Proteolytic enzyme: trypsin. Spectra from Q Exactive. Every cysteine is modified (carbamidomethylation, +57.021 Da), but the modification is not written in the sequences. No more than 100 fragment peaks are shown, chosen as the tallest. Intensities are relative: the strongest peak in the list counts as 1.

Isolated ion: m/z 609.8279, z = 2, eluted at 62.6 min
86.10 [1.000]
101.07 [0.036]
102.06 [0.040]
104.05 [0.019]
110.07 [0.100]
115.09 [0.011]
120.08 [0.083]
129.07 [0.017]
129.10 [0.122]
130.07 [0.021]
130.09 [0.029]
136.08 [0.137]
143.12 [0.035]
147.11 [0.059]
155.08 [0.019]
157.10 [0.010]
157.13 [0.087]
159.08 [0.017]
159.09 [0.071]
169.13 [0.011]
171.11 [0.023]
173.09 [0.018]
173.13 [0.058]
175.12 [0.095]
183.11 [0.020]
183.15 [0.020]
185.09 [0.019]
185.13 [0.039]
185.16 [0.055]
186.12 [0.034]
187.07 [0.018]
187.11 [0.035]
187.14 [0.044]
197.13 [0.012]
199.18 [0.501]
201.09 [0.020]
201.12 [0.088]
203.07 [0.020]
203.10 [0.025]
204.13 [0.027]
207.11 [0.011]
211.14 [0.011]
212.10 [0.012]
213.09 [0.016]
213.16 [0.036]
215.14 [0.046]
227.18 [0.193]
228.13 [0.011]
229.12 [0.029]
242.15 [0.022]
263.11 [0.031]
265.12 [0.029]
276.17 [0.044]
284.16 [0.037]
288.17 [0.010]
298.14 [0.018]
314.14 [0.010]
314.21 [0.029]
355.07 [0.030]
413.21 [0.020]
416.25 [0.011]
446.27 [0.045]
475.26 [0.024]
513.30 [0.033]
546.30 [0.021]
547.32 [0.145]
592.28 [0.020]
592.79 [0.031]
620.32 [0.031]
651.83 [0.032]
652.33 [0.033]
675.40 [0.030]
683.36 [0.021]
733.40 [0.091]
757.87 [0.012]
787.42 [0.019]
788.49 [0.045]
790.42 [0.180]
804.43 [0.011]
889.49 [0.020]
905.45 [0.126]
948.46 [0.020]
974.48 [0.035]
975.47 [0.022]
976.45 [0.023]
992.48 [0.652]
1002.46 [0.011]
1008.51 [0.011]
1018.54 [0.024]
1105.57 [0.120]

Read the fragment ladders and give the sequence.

The 2+ precursor ion, m/z 609.8279, has neutral mass 1217.641 Da.

y ions read from the C-terminal end; the starting point is water plus a proton (19.018):
y1 175.12: +156.10 = R
y2 276.17: +101.05 = T
y4 446.27: +170.10 = a gap that could be A + V, or G + L/I
y5 547.32: +101.05 = T
y6 733.40: +186.08 = W
y7 790.42: +57.02 = G
y8 905.45: +115.03 = D
y9 992.48: +87.03 = S
y10 1105.57: +113.09 = L/I
What is left from the last y ion to MH+: 113.08 = L/I

The b series is read from the N-terminus and starts from a proton (1.007):
b2 227.18: +226.17 = maybe L/I + L/I
b3 314.21: +87.03 = S

Putting the steps together: LLSDGWT<gap 170.10>TR. This is not a full sequence. Read L as L or I.

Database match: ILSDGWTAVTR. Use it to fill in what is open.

170.10 Da is AV, whose residues add up to 170.106.
Whole peptide: calculated 1217.640 Da, measured 1217.641.

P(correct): 99%
Peak assignments: imm. L/I = 86.10, y_9 = 992.48, a_2 = 199.18, b_2 = 227.18, y_7 = 790.42, y_5 = 547.32, y_8 = 905.45, y_10 = 1105.57, y_1 = 175.12, y_6 = 733.40, internal-LS = 201.12, imm. W = 159.09, internal-LS-CO = 173.13, y_4 = 446.27, y_2 = 276.17, internal-AV-CO = 143.12, y_9-H2O = 974.48, b_3 = 314.21, internal-AV = 171.11, internal-LS-H2O = 183.11, internal-SD = 203.07, internal-TA-H2O = 155.08, internal-TA = 173.09